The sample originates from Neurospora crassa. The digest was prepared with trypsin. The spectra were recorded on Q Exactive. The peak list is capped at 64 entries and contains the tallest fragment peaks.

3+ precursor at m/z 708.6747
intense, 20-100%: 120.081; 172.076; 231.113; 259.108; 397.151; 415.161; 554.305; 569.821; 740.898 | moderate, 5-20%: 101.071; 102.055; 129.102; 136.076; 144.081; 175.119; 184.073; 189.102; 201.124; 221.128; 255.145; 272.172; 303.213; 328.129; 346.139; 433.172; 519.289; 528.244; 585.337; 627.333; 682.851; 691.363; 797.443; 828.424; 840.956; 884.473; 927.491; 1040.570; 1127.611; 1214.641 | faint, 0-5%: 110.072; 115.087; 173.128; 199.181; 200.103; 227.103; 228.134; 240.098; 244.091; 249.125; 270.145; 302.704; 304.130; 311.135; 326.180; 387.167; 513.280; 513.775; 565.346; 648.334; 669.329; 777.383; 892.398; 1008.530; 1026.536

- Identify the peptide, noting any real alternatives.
  [Acetyl]-S[Phospho]FSSLVQDLSLRDPNAPR
Confidence: 98%

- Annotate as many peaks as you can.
  Q immonium at 101.07 | F immonium at 120.08 | int. SL-CO at 173.13 | y1 at 175.12 | int. SL at 201.12 | int. VQ at 228.13 | int. QD at 244.09 | y2-NH3 at 255.15 | b2-H3PO4 at 259.11 | y2 at 272.17 | y3-NH3 at 326.18 | b3-H3PO4 at 346.14 | b4-H3PO4 at 433.17 | y9++ at 513.28 | y5 at 554.31 | y10++ at 569.82 | y11++ at 627.33 | y6 at 669.33 | y12-NH3++ at 682.85 | y12++ at 691.36 | y13++ at 740.90 | y14++ at 797.44 | y15++ at 840.96 | y16++ at 884.47 | y9-NH3 at 1008.53

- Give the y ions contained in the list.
  y1, y2, y5, y6, y9, y10, y11, y12, y13, y14, y15 and y16.

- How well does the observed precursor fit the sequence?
  The m/z should be 708.6756 in theory, so the error is -1.2 ppm.